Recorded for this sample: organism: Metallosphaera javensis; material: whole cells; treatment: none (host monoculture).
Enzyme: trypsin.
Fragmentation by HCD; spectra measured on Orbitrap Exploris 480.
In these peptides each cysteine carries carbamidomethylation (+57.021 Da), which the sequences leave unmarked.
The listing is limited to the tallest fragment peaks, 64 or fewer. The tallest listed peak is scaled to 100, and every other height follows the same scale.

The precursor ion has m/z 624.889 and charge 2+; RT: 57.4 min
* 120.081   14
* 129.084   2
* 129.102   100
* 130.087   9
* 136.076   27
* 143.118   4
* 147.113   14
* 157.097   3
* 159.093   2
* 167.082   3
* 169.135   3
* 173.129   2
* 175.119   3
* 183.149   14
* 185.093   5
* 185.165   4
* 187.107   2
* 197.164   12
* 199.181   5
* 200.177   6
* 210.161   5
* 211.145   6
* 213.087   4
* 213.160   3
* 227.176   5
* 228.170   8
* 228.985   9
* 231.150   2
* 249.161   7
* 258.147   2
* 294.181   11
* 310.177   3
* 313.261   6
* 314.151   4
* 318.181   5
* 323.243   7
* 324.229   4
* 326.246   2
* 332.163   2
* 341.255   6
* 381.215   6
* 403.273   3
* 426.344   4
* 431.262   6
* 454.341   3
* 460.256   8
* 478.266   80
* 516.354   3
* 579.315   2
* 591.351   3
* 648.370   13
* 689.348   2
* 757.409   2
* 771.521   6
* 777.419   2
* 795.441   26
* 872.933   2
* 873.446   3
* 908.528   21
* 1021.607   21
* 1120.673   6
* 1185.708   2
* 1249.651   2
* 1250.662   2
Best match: KVILFGIPSFK (99%)
Elemental formula: C63H101N13O13
Calculated mass: 1247.7642 Da
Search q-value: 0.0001
Measured neutral mass: 1247.763 Da
Matched peaks:
120.081 → F immonium
129.102 → y1-18
130.087 → y1-17
147.113 → y1
157.097 → int PS-28
167.082 → int PS-18
185.093 → int PS
185.165 → int VI-28
199.181 → int IL-28
200.177 → a2
210.161 → b2-18
211.145 → b2-17
213.160 → int VI
227.176 → int IL
228.170 → b2
294.181 → y2
313.261 → a3
314.151 → int PSF-18
318.181 → int LFG
323.243 → b3-18
324.229 → b3-17
326.246 → int VIL
332.163 → int PSF
341.255 → b3
381.215 → y3
426.344 → a4
431.262 → int ILFG
454.341 → b4
460.256 → y4-18
478.266 → y4
591.351 → y5
648.370 → y6
771.521 → b7
777.419 → y7-18
795.441 → y7
908.528 → y8
1021.607 → y9
1120.673 → y10